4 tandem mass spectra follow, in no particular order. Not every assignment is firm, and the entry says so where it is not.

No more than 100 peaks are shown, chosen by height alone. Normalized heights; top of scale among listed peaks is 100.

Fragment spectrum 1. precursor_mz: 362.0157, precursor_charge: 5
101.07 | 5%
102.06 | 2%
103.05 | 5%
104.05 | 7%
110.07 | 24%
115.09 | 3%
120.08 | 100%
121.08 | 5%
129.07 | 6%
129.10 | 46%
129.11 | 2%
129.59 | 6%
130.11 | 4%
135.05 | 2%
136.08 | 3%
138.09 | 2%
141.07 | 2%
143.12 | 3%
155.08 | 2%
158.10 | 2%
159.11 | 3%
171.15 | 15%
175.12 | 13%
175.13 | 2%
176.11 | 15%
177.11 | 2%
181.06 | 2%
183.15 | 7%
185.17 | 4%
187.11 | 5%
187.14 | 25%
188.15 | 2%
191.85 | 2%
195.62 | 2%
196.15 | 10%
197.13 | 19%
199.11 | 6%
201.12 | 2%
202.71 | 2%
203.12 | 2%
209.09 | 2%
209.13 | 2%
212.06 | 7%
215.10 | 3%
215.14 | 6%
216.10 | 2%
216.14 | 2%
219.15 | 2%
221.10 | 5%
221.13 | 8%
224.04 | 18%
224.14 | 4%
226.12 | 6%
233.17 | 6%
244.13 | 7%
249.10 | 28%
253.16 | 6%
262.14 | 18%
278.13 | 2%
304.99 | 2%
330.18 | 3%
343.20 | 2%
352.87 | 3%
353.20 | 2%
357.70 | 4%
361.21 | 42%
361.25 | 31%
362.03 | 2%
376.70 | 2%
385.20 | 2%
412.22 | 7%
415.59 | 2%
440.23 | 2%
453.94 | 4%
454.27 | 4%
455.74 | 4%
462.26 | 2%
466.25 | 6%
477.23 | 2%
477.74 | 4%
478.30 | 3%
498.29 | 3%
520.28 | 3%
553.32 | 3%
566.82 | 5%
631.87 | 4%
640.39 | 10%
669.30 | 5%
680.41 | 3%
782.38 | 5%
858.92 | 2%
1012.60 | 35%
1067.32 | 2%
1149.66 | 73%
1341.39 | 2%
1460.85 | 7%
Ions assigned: 175.12 y1 | 478.30 y8(2+) | 1012.60 y9 | 1149.66 y10 | 631.87 y11(2+) | 680.41 y12(2+) | 453.94 y12(3+) | 1460.85 y13 | 158.10 y1-17 | 498.29 y9-17(2+) | 566.82 y10-17(2+) | 171.15 a2 | 197.13 int PV | 199.11 int TP | 110.07 imm(H) | 120.08 imm(F) | 129.11 imm(R) | 121.08 imm(F) iso1 | 454.27 y12(3+) iso1
Top candidate: VVFTPLHGTANKPVR[+14.0157]R
Assignment confidence: outside chance, 35%

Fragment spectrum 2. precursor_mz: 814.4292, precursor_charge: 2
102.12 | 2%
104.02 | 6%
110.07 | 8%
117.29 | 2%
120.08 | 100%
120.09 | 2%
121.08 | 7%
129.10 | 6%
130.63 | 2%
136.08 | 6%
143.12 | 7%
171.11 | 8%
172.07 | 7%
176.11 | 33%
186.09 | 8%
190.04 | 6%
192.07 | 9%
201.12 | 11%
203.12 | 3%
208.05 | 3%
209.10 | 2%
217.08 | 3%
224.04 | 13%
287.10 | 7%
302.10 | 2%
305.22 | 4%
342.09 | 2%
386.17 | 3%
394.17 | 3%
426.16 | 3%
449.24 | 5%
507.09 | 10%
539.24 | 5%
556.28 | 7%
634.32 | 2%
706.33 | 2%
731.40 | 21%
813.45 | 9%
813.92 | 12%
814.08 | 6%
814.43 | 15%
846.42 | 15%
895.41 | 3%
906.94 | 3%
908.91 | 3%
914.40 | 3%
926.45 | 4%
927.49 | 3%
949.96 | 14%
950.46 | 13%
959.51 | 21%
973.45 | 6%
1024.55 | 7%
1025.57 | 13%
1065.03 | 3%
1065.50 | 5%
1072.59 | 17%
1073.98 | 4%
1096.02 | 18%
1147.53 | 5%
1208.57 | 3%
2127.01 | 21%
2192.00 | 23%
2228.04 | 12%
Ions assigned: 731.40 y7 | 846.42 y8 | 959.51 y9 | 1072.59 y10 | 171.11 b2 | 556.28 b6 | 129.10 y1-18 | 539.24 b6-17 | 143.12 a2 | 814.43 p(2+)
Top candidate: GINGDVIIDPSAETVK
Assignment confidence: probable, 90%
Calculated monoisotopic mass: 1626.8465 Da; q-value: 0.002

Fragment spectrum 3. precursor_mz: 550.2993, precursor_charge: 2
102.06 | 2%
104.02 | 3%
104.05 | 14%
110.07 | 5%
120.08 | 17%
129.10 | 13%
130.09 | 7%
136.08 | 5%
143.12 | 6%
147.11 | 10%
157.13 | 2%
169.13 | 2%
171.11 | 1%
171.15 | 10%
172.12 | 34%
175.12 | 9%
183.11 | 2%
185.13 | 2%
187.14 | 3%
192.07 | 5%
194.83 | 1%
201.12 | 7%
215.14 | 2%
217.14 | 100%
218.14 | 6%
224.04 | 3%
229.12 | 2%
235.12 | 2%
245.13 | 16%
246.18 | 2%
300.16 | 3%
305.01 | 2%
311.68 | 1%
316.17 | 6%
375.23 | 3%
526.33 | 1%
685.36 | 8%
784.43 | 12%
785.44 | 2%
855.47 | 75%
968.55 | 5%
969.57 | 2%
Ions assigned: 175.12 y1 | 375.23 y3 | 685.36 y6 | 784.43 y7 | 855.47 y8 | 968.55 y9 | 245.13 b2 | 316.17 b3 | 217.14 a2 | 143.12 int AV-28 | 157.13 int IA-28 | 171.11 int AV | 183.11 int SL-18 | 185.13 int IA | 201.12 int SL | 104.05 imm(M) | 218.14 a2 iso1
Top candidate: MIAVN[-17.0265]NVSLR
Assignment confidence: outside chance, 35%
Next best: MIAVNN[-17.0265]VSLR, outside chance, 35%

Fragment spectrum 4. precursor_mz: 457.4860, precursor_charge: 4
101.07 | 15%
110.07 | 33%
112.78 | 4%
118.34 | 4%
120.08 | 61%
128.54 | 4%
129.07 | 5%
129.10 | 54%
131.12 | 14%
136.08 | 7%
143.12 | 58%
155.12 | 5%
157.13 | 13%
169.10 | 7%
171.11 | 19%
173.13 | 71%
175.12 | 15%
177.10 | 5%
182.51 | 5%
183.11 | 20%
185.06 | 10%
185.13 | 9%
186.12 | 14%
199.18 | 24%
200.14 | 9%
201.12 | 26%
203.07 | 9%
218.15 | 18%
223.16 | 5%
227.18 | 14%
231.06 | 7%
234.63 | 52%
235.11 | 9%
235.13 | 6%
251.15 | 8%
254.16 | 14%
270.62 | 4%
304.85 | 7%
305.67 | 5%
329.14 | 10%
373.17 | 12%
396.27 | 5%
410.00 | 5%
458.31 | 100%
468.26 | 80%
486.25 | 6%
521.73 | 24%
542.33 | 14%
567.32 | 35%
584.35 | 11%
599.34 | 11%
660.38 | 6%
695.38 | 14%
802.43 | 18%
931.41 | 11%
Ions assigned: 218.15 y2 | 599.34 y5 | 254.16 b2 | 468.26 b4 | 234.63 b4(2+) | 567.32 b5 | 695.38 b6 | 129.10 y1-18 | 200.14 y2-18 | 201.12 y2-17 | 101.07 imm(Q) | 110.07 imm(H) | 120.08 imm(F) | 235.13 b4(2+) iso1
Top candidate: PRVDVQVDDGFMHIAK
Assignment confidence: probable, 90%
Calculated monoisotopic mass: 1825.9145 Da; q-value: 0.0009

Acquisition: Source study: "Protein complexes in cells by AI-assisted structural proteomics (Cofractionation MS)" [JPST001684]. Biological source: Bacillus subtilis subsp. subtilis str. 168. The peptides come from proteins digested with trypsin. Acquired on Q Exactive.